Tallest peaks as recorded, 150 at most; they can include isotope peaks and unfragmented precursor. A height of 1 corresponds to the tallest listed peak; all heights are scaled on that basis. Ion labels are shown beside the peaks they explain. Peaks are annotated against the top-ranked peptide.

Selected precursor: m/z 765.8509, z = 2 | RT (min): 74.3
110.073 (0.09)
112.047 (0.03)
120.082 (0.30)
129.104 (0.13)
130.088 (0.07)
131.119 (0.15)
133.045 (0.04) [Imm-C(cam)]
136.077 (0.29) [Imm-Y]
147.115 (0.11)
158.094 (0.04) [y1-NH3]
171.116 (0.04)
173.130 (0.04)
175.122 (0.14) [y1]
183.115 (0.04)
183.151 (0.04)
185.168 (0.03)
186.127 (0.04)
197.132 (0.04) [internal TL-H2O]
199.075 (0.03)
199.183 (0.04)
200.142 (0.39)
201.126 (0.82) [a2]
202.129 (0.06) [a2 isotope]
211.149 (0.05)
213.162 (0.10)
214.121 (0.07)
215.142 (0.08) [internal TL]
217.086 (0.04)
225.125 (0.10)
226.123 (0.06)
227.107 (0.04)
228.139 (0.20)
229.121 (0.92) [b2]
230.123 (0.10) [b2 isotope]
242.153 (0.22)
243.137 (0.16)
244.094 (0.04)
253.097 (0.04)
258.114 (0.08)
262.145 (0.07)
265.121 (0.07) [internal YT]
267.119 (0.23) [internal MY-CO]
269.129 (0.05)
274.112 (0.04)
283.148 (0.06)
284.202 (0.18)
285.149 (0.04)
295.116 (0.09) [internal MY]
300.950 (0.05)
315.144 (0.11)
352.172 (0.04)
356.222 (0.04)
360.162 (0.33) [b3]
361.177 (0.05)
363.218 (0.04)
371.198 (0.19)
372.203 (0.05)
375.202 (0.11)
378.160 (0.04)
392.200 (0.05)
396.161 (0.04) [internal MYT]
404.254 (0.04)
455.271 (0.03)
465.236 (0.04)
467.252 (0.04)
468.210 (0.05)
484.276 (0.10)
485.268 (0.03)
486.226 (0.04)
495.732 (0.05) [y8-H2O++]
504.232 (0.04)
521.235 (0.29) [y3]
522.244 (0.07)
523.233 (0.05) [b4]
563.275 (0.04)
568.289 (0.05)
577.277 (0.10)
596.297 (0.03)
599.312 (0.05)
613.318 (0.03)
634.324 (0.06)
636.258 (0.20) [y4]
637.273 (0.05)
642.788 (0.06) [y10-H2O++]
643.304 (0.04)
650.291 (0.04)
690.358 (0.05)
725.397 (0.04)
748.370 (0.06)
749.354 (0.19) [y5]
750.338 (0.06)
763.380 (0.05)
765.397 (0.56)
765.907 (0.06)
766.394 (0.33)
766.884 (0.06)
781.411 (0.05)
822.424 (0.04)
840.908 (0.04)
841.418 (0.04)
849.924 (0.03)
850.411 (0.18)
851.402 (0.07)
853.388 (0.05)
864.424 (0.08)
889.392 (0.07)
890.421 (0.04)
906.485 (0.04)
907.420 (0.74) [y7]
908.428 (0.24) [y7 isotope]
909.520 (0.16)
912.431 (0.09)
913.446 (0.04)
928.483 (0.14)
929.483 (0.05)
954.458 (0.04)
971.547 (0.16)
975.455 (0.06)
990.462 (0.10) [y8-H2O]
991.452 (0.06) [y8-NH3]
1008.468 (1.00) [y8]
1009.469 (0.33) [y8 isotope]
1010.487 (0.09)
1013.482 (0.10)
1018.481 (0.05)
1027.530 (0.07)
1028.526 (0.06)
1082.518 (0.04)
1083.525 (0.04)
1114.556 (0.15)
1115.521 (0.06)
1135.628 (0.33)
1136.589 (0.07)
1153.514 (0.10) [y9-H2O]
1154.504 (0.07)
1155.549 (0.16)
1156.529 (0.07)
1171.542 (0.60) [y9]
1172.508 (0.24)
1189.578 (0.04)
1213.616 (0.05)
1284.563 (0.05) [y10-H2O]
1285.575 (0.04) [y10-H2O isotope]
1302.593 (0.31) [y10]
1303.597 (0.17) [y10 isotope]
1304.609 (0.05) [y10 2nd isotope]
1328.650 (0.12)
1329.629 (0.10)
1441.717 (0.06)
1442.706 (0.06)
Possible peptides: {"DIMYTGTLDC[Carbamidomethyl]WR": 0.99}
Formula: C66H99N17O21S2
Mass error: +15.0 ppm
Matched intensity: 45%
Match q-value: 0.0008
From protein: ADP/ATP translocase 2 (SLC25A5, P05141)
Protein's organism: Homo sapiens
Peptide ends: one end was not made by the enzyme

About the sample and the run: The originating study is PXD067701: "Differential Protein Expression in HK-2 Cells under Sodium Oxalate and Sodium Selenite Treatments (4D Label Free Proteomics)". Species sampled: Homo sapiens. Conditions of this sample: strain: HK-2; material: cells; treatment: sodium oxalate. The protein sample was treated with trypsin for digestion. Instrument used: Q Exactive. Fragmentation used: HCD.